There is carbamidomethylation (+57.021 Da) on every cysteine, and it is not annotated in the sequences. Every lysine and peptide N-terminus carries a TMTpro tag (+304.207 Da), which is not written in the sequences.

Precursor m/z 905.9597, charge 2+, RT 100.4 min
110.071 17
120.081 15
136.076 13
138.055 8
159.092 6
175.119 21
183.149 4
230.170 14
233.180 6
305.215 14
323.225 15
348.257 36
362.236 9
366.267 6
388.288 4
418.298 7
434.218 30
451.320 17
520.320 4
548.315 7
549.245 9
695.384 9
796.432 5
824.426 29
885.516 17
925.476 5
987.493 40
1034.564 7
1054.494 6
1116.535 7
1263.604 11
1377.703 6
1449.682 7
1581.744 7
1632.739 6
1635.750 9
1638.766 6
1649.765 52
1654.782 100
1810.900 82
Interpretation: GWFEPLVEDMQR
Est. probability: 0.99
Intensity explained: 35%
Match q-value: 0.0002
Peak assignments: {"120.08": "F immonium", "159.09": "W immonium", "175.12": "y_1", "305.22": "cleaved tag", "362.24": "b_1", "434.22": "y_3", "520.32": "a_2", "548.32": "b_2", "549.25": "y_4", "695.38": "b_3", "796.43": "a_4", "824.43": "b_4", "987.49": "y_8", "1034.56": "b_6", "1116.54": "y_9", "1263.60": "y_10", "1377.70": "b_9", "1449.68": "y_11"}

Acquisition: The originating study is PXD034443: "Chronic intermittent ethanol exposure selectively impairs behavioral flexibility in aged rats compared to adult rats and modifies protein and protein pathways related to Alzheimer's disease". The origin of the sample is Rattus norvegicus. Experimental condition: material: hippocampus; time: young adult (8 weeks old at start); tmt mix: ethanol gavage and water gavage rats; fraction: 5. Digested with trypsin. The instrument in this experiment was Q Exactive HF.